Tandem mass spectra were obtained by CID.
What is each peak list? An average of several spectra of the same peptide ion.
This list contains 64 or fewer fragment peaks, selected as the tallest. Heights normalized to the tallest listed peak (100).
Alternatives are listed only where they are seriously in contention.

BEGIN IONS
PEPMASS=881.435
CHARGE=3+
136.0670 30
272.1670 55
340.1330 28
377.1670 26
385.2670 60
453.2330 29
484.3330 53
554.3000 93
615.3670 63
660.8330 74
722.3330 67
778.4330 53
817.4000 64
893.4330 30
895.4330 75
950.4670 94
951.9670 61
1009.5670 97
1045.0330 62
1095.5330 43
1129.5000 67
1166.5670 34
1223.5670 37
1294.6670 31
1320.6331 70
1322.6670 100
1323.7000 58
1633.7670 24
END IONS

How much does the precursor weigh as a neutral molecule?
2641.283 Da, which is the difference m/z − 1.00728 multiplied by 3.

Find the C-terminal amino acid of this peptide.
Residue: arginine (R).

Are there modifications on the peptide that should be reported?
Yes. Present: cyclisation to pyroglutamate on Q1.

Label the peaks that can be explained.
y2 = 272.1670; y3 = 385.2670; y4 = 484.3330; y5 = 615.3670; y6 = 778.4330; y7 = 893.4330; y8 = 950.4670; y10 = 1166.5670; y11 = 1223.5670; y12 = 1320.6331; y12^2+ = 660.8330; y15 = 1633.7670; y15^2+ = 817.4000; y16^2+ = 895.4330; y17^2+ = 951.9670; y18^2+ = 1045.0330; y19^2+ = 1095.5330; b4 = 453.2330; b5 = 554.3000; b8 = 1009.5670; b11 = 1322.6670; b20^2+ = 1129.5000; b6-H2O = 722.3330

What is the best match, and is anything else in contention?
Q(-17.03)LDLTWLRPSEPGSEGDYMVLPR
Match probability: 0.99

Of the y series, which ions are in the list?
y2, y3, y4, y5, y6, y7, y8, y10, y11, y12, y15, y16, y17, y18 and y19.

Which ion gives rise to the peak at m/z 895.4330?
Peak m/z 895.4330 -> y16^2+: the last 16 residues (RPSEPGSEGDYMVLPR), charge 2+.

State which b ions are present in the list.
b4, b5, b8, b11 and b20.